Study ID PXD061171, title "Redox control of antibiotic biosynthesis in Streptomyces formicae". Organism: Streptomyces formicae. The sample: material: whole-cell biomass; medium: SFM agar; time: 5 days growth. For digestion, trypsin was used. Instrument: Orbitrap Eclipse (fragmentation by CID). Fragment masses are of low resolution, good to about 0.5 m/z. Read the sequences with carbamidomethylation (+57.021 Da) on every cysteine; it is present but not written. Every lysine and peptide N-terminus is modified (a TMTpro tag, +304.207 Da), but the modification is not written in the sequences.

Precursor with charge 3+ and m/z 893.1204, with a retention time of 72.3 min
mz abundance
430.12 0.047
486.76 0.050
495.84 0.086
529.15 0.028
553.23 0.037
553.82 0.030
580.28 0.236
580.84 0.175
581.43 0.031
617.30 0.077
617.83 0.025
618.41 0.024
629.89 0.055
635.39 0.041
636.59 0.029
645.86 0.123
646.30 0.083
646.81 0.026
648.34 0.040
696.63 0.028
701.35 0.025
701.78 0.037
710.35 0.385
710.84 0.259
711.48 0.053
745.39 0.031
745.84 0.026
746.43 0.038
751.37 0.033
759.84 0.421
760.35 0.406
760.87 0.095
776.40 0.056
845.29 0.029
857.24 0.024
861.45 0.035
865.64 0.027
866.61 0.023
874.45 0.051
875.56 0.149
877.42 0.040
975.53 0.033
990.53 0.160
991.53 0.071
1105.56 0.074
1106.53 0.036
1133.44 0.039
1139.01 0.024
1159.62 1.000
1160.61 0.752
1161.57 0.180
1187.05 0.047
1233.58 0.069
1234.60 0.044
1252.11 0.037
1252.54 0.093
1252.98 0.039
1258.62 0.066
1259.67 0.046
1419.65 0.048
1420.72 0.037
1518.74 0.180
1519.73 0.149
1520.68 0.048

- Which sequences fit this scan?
  1) DVEQTLDQGEVPSTEQDTLIR [99%]

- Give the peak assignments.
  {"495.84": "b6++", "580.28": "y10++", "617.30": "y5", "629.89": "y11++", "645.86": "b9++", "648.34": "b3", "701.35": "b10-H2O++", "710.35": "b10++", "745.39": "y6", "759.84": "b11++", "776.40": "b4", "874.45": "y7", "877.42": "b5", "975.53": "y8", "990.53": "b6", "991.53": "b6 isotope", "1105.56": "b7", "1106.53": "b7 isotope", "1139.01": "b18++", "1159.62": "y10", "1160.61": "y10 isotope", "1233.58": "b8", "1234.60": "b8 isotope", "1252.54": "b20++", "1258.62": "y11", "1259.67": "y11 isotope", "1419.65": "b10", "1420.72": "b10 isotope", "1518.74": "b11", "1519.73": "b11 isotope"}

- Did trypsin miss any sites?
  No.

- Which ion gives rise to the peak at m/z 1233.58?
  m/z 1233.58 is b8: the first 8 residues (DVEQTLDQ), charge 1+.

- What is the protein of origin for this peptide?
  Pigment protein (KY5_8117, A0A291QNQ0), residues 298 to 318.